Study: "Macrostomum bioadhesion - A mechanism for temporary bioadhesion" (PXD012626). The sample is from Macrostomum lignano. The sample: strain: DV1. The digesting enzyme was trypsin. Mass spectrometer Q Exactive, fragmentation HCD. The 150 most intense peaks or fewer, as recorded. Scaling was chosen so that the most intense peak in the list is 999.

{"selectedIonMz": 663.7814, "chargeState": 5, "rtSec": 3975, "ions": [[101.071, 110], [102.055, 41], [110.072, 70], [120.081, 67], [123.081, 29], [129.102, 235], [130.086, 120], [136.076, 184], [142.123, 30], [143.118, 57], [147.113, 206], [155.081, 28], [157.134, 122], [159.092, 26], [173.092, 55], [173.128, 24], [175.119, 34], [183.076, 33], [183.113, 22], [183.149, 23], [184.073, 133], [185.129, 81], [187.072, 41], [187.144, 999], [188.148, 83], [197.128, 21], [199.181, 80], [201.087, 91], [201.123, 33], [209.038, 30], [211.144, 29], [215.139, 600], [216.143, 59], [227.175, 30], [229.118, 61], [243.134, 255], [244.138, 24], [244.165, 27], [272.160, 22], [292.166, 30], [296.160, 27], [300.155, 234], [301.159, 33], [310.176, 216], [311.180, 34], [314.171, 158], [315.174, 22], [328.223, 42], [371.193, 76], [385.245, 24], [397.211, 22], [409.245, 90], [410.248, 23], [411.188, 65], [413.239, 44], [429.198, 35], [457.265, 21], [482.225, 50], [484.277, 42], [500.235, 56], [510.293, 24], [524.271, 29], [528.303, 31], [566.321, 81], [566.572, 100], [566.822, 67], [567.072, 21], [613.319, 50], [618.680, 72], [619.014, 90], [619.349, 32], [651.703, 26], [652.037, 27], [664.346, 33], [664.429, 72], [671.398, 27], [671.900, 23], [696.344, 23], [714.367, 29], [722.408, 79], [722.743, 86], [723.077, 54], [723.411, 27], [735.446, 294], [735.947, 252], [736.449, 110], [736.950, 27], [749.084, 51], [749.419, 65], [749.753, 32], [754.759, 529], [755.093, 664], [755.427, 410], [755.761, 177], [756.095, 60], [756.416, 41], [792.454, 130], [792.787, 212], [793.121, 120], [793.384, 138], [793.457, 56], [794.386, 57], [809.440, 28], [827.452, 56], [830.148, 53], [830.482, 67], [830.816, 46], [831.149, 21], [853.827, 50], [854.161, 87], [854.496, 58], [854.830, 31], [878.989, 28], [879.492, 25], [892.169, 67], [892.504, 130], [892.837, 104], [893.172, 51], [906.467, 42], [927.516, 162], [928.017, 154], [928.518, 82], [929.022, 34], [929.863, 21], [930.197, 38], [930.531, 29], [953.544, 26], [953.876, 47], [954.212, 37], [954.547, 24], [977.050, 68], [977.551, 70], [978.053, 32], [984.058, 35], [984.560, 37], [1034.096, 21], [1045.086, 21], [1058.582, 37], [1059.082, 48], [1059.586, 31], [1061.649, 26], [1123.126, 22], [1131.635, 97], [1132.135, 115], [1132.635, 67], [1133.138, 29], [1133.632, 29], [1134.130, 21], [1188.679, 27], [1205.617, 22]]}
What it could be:
1. TLIEALDAIIPPERPTDKPLRLPLQDVYK 99%
Mods: none
Elemental formula: C152H252N38O44
Calculated monoisotopic mass: 3313.8650 Da
Error: +1.7 ppm
Share of listed intensity explained: 73%
What each peak is: 187.144 = a2 | 755.093 = y19+++ isotope | 215.139 = b2 | 754.759 = y19+++ | 755.427 = y19+++ 2nd isotope | 735.446 = y12++ | 243.134 = internal IE | 735.947 = y12++ isotope | 129.102 = y1-H2O | 300.155 = internal ALD | 310.176 = y2 | 792.787 = y20+++ isotope | 147.113 = y1 | 136.076 = imm(Y) | 755.761 = y19+++ 3rd isotope | 314.171 = internal IEA | 792.454 = y20+++ | 892.504 = y23+++ isotope | 157.134 = internal AL-CO | 793.121 = y20+++ 2nd isotope | 130.086 = y1-NH3 | 736.449 = y12++ 2nd isotope | 101.071 = imm(Q) | 892.837 = y23+++ 2nd isotope | 201.087 = internal EA | 409.245 = y3 | 854.161 = y22+++ isotope | 722.743 = y18+++ isotope | 188.148 = a2 isotope | 185.129 = internal AL | 199.181 = internal LI-CO | 722.408 = y18+++ | 371.193 = internal ALDA | 830.482 = y21+++ isotope | 892.169 = y23+++ | 229.118 = internal LD | 216.143 = b2 isotope | 854.496 = y22+++ 2nd isotope | 827.452 = b8 | 793.457 = y20+++ 3rd isotope | 173.092 = internal EA-CO | 723.077 = y18+++ 2nd isotope | 830.148 = y21+++ | 893.172 = y23+++ 3rd isotope | 853.827 = y22+++ | 953.876 = y25+++ isotope | 830.816 = y21+++ 2nd isotope | 413.239 = internal LDAI | 328.223 = b3 | 756.416 = b7 | 102.055 = imm(E) | 187.072 = internal DA | 930.197 = y24+++ isotope | 954.212 = y25+++ 2nd isotope | 429.198 = internal EALD | 311.180 = y2 isotope | 301.159 = internal ALD isotope | 183.076 = internal EA-H2O | 201.123 = internal LD-CO | 528.303 = b5 | 854.830 = y22+++ 3rd isotope | 227.175 = internal LI | 292.166 = y2-H2O | 930.531 = y24+++ 2nd isotope | 211.144 = internal IP | 524.271 = y4 | 809.440 = b8-H2O | 671.398 = y11++ | 723.411 = y18+++ 3rd isotope | 296.160 = internal IEA-H2O | 736.950 = y12++ 3rd isotope | 953.544 = y25+++ | 954.547 = y25+++ 3rd isotope | 244.138 = internal IE isotope | 510.293 = b5-H2O | 183.149 = internal IP-CO | 410.248 = y3 isotope | 671.900 = y11++ isotope | 315.174 = internal IEA isotope | 1123.126 = y19-NH3++ | 831.149 = y21+++ 3rd isotope | 197.128 = b2-H2O | 457.265 = b4 | 929.863 = y24+++